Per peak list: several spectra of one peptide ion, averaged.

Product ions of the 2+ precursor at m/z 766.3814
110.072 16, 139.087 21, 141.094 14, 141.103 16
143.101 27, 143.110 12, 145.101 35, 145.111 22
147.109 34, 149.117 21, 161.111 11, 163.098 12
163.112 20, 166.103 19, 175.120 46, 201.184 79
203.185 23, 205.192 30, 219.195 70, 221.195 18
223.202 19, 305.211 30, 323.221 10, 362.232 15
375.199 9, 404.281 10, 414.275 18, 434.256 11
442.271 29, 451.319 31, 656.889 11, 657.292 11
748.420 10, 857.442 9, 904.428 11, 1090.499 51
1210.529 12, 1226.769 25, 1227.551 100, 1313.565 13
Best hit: [iTRAQ8plex]-HGETQWNAER
Assignment confidence: very high
PTMs: an iTRAQ 8-plex tag on the N-terminus | Molecular formula: C58[13C]7H98N21[15N]O21 | Calculated mass: 1530.7482 Da | Intensity explained: 22% | Source protein: Probable phosphoglycerate mutase GpmB (gpmB, P0A7A2) | Location: 9-18 | Taxon: Escherichia coli | Residues the ladder does not order: G2-E3, T4-Q5, W6-N7, A8-E9
Ion assignments:
1090.499 y9
175.120 y1
305.211 whole tag
442.271 b1
414.275 a1
110.072 immonium H
904.428 y7
375.199 y3
857.442 b5

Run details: The sample was taken from Escherichia coli. Method used for fragmentation: HCD.